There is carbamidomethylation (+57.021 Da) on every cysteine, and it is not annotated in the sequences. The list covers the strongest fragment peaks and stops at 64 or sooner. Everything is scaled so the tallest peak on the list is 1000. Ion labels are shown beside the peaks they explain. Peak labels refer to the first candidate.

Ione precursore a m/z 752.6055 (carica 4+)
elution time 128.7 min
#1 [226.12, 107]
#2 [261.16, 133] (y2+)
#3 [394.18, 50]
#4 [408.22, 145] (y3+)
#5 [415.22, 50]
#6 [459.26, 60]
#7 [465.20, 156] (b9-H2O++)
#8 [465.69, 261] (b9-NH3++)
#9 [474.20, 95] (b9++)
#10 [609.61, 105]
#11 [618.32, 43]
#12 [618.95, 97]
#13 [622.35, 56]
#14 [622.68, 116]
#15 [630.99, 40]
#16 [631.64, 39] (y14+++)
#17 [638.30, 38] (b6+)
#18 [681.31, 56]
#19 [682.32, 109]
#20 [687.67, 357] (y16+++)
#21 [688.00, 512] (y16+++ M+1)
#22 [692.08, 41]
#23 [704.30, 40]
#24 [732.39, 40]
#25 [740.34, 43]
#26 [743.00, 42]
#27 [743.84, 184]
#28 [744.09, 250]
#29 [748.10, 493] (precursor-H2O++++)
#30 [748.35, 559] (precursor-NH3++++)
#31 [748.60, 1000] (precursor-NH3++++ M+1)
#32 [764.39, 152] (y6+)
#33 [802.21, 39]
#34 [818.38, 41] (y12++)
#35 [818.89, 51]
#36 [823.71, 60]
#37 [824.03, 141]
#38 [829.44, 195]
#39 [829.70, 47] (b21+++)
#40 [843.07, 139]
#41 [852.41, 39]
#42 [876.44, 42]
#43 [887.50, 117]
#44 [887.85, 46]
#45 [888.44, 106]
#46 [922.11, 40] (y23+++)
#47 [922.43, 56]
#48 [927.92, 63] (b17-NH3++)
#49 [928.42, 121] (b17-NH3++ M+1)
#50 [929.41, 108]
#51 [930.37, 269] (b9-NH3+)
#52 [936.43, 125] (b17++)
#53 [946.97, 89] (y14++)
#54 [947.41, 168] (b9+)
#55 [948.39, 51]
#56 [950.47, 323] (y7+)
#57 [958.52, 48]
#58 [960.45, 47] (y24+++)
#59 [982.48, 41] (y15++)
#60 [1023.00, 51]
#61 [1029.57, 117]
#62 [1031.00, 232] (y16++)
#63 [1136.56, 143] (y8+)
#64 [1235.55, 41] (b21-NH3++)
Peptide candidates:
* QDTHGVGHDPAKEFTNHWWNELFNK	0.99
PTMs: none | Molecular formula: C136H187N39O40 | Precursor mass error: +4.4 ppm | Share of listed intensity explained: 66% | Bond coverage: 13 of 24 | Protein match: G patch domain-containing protein 4 (GPATCH4, Q5T3I0) | Residues: 47-71 | Order not fixed by the main ion series: T3-V6, G7-D9, K12-E13, F14-H17, N20-E21, N24-K25

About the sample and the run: Organism(s): Homo sapiens. Experimental condition: strain: HEK293T; material: cells. The proteins underwent trypsin digestion. The spectra were recorded with HCD fragmentation.